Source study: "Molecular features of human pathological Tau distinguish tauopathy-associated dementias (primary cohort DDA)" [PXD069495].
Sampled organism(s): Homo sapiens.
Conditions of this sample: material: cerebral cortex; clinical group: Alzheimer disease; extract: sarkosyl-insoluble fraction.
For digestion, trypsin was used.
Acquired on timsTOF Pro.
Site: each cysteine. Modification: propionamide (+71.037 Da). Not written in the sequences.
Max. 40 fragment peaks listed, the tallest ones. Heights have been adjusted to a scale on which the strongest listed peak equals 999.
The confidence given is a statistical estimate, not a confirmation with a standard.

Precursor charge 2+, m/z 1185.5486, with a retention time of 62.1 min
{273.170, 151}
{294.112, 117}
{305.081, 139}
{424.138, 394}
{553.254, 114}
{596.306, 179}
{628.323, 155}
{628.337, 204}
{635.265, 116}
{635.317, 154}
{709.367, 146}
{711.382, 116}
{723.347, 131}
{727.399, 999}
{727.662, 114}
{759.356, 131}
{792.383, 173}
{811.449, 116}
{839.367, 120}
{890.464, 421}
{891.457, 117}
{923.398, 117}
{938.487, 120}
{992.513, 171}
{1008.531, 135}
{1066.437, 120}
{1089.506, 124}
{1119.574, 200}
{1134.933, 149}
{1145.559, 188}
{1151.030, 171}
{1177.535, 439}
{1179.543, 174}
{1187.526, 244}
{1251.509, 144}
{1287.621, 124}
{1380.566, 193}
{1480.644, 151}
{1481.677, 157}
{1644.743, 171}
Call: unidentified
Neutral mass: 2369.083 Da